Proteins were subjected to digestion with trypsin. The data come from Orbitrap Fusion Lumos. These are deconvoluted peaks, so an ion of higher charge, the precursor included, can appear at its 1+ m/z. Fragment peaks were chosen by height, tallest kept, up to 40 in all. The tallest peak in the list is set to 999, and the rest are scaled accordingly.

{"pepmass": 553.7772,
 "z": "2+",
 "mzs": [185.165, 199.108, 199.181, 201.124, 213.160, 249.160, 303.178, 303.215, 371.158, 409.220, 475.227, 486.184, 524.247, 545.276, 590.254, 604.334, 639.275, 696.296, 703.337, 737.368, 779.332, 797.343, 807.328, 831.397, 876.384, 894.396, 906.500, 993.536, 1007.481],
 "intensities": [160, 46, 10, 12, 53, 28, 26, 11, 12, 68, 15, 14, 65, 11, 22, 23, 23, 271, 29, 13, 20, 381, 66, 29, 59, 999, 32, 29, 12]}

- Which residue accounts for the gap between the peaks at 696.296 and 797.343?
  A residue mass of 101.048, that of threonine (T), matches the observed gap of 101.047.

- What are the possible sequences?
  VLPTGDDAYR
Match confidence: firm, 99%

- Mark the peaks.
  185.165 [a2]; 199.108 [PT internal]; 213.160 [b2]; 371.158 [PTGD internal]; 409.220 [y3]; 486.184 [PTGDD internal]; 524.247 [y4]; 639.275 [y5]; 696.296 [y6]; 779.332 [y7-18]; 797.343 [y7]; 876.384 [y8-18]; 894.396 [y8]; 1007.481 [y9]

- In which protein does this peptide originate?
  RNA-binding protein NAB6 (NAB6, Q03735), residues 203 to 212.

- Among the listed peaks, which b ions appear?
  b2.

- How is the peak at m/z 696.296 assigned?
  m/z 696.296 is labelled y6, which refers to the last 6 residues (GDDAYR), charge 1+.